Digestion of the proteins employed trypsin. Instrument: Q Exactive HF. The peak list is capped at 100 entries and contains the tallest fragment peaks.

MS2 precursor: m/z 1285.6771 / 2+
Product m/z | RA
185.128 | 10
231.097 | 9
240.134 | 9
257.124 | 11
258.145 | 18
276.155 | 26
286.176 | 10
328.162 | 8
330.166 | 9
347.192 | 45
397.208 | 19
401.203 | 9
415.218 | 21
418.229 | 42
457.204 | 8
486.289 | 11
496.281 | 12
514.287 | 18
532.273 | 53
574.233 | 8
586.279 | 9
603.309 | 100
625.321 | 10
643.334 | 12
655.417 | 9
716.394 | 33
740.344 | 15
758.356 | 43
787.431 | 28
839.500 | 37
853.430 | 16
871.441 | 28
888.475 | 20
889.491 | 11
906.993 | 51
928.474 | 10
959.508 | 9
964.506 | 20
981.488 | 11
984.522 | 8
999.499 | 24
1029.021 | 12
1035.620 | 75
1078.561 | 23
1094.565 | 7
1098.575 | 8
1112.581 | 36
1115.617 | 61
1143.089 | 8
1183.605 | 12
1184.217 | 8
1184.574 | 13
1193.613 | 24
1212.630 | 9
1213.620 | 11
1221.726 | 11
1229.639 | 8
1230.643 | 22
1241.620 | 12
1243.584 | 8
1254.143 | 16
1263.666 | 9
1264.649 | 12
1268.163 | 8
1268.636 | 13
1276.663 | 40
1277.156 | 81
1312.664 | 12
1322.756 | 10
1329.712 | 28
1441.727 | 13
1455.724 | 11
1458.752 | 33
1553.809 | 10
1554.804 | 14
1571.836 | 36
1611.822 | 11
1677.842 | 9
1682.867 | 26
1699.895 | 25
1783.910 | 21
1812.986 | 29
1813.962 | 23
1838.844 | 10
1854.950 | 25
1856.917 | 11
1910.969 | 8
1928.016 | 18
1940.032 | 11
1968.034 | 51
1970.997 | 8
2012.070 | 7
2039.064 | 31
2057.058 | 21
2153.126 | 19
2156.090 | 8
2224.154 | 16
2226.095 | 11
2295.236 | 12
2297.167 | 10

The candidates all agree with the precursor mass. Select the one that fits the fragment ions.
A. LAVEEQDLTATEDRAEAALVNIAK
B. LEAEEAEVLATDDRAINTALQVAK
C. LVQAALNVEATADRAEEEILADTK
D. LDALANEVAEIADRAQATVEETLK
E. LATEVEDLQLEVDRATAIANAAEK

LATEVEDLQLEVDRATAIANAAEK (E). Totals of matched b and y ions: 5 for A, 2 for B, 2 for C, 1 for D and 45 for E.

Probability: 90%
Annotation: y2 +EK 276.155 | y3 +A 347.192 | y4 +A 418.229 | y5 +N 532.273 | y6 +A 603.309 | y7 +I 716.394 | y8 +A 787.431 | y9 +T 888.475 | y10 +A 959.508 | y11 +R 1115.617 | y12 +D 1230.643 | y13 +V 1329.712 | y14 +E 1458.752 | y15 +L 1571.836 | y16 +Q 1699.895 | y17 +L 1812.986 | y17^2 906.993 | y18 +D 1928.016 | y18^2 964.506 | y19 +E 2057.058 | y19^2 1029.021 | y20^2 +V 1078.561 | y21^2 +E 1143.089 | y22^2 +T 1193.613 | b2 +LA 185.128 | b3 +T 286.176 | b4 +E 415.218 | b5 +V 514.287 | b6 +E 643.334 | b7 +D 758.356 | b8 +L 871.441 | b9 +Q 999.499 | b10 +L 1112.581 | b11 +E 1241.620 | b13 +VD 1455.724 | b14 +R 1611.822 | b15 +A 1682.867 | b16 +T 1783.910 | b17 +A 1854.950 | b18 +I 1968.034 | b18^2 984.522 | b19 +A 2039.064 | b20 +N 2153.126 | b21 +A 2224.154 | b23^2 +AE 1212.630 | y2-H2O 258.145 | y3-NH3 330.166 | y4-NH3 401.203 | y6-NH3 586.279 | y12-NH3 1213.620 | y14-NH3 1441.727 | y15-NH3 1554.804 | y18-NH3 1910.969 | b4-H2O 397.208 | b5-H2O 496.281 | b6-H2O 625.321 | b7-H2O 740.344 | b8-H2O 853.430 | b9-H2O 981.488 | b10-H2O 1094.565 | a5 486.289 | a18 1940.032 | p-H2O^2 1276.663 | p-NH3^2 1277.156 | int(TE) 231.097 | int(ANA) 257.124 | int(ANAA) 328.162